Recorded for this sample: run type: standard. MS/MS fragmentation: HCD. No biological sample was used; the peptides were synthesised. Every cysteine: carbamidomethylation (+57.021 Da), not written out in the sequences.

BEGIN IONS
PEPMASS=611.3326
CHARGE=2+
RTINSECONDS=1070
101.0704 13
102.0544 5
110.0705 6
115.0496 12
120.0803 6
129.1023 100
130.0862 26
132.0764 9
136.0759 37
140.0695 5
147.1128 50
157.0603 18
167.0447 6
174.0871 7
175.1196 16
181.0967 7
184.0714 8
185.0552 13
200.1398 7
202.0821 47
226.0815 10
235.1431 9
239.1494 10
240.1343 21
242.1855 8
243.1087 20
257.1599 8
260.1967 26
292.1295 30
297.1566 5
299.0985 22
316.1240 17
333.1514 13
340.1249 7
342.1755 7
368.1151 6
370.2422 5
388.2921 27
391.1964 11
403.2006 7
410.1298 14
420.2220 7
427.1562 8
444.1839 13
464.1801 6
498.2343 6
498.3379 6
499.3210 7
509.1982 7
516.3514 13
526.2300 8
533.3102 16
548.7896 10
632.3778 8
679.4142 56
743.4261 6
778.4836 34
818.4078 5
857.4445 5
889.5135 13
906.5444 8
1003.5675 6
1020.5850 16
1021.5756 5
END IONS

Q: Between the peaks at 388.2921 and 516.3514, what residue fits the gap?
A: The gap comes to 128.0593. The residue that fits is glutamine (Q), residue mass 128.0586.

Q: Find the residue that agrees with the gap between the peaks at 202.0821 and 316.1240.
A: The spacing of 114.0419 matches asparagine (N), whose residue mass is 114.0429.

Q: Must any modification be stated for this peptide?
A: Negative.

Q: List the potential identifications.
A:
#1 SNNQVYQKLK (very high)

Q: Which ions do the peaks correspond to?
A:
mz,ion
147.11,y1
260.20,y2
388.29,y3
516.35,y4
679.41,y5
778.48,y6
906.54,y7
1020.59,y8
202.08,b2
316.12,b3
444.18,b4
129.10,y1-H2O
130.09,y1-NH3
242.19,y2-H2O
498.34,y4-H2O
499.32,y4-NH3
889.51,y7-NH3
184.07,b2-H2O
185.06,b2-NH3
299.10,b3-NH3
427.16,b4-NH3
526.23,b5-NH3
174.09,a2
243.11,int NQ
257.16,int QK
292.13,int YQ
342.18,int NQV
370.24,int QKL
391.20,int QVY
420.22,int YQK
533.31,int YQKL
101.07,immonium Q
136.08,immonium Y